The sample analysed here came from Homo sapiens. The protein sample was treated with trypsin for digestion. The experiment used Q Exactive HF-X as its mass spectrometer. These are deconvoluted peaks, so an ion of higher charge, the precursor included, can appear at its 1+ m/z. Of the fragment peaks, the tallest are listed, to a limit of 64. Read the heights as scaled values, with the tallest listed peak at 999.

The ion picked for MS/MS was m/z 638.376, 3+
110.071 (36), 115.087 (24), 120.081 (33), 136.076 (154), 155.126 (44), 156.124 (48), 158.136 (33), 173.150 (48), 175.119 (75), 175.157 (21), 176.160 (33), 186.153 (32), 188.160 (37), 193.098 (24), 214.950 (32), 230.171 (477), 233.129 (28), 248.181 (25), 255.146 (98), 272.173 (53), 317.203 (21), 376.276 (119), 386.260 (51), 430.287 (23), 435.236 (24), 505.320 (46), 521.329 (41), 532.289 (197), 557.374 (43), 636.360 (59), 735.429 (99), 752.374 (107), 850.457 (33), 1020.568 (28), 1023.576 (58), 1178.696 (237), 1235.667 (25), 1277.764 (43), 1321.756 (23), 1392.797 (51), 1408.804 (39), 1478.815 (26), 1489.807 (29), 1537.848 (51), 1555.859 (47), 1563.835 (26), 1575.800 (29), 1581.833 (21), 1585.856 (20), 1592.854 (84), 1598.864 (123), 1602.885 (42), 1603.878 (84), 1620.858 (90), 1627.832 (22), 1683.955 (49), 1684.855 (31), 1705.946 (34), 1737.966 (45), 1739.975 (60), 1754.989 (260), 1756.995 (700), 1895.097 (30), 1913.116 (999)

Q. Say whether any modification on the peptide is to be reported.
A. Yes. The peptide carries the following: a TMT 6/10/11-plex tag on K2, a TMT 6/10/11-plex tag on K5 and a TMT 6/10/11-plex tag on K10.

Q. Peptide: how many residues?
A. 10 residues.

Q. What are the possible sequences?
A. {"YK[TMT6plex]ANK[TMT6plex]DVMEK[TMT6plex]": "99%"}

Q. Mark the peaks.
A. imm. Y 136.076 | cleaved tag 230.171 | y1 376.276 | y2 505.320 | b2 521.329 | y3 636.360 | y4 735.429 | y5 850.457 | b6 1178.696 | b7 1277.764 | y7 1321.756 | y8 1392.797 | b8 1408.804 | b9 1537.848 | prec 1913.116

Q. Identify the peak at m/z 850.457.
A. Peak m/z 850.457 -> y5: the last 5 residues (DVMEK), charge 1+.

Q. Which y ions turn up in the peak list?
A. y1, y2, y3, y4, y5, y7 and y8.

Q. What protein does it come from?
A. Hepatoma-derived growth factor-related protein 2 (HDGFL2, Q7Z4V5), residues 529 to 538.

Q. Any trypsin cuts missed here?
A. 2; cleavage was missed after K2 and K5.